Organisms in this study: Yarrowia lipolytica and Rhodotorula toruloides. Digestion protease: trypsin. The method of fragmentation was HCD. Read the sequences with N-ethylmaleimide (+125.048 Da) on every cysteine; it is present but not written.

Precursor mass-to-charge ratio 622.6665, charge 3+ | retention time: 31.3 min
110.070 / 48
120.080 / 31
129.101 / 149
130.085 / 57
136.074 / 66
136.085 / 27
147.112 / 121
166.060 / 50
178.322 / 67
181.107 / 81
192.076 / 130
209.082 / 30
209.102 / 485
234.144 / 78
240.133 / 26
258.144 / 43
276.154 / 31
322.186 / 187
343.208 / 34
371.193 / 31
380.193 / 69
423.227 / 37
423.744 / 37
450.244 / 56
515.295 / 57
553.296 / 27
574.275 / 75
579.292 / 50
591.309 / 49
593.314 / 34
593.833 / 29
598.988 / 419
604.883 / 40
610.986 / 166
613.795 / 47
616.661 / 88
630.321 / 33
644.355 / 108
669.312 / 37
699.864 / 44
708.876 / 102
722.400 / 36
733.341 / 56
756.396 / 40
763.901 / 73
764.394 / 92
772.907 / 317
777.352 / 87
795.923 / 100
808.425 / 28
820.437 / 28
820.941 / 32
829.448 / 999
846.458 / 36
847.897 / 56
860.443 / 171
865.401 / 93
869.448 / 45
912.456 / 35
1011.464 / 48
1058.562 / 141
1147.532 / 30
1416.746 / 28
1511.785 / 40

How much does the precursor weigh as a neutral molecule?
By the relation M = (m/z − 1.00728) × 3, M is 1864.978 Da.

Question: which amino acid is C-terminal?
Lysine (K).

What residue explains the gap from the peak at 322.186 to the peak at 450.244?
The match is glutamine (Q): gap 128.058, residue mass 128.059.

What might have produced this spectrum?
AHLQETKPDRVPAFEK, 0.99

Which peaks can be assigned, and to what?
110.070 → imm. H
120.080 → imm. F
129.101 → y1-H2O+
130.085 → y1-NH3+
147.112 → y1+
181.107 → a2+
209.102 → b2+
258.144 → y2-H2O+
276.154 → y2+
322.186 → b3+
371.193 → internal LQE
423.227 → y3+
423.744 → y7++
450.244 → b4+
579.292 → b5+
591.309 → y5+
593.833 → y10++
598.988 → y15+++
616.661 → precursor-H2O+++
644.355 → y11++
699.864 → y12-H2O++
708.876 → y12++
722.400 → b13++
763.901 → y13-H2O++
764.394 → y13-NH3++
772.907 → y13++
795.923 → b14++
808.425 → b7+
820.437 → y14-H2O++
820.941 → y14-NH3++
829.448 → y14++
860.443 → b15++
1058.562 → y9+
1416.746 → y12+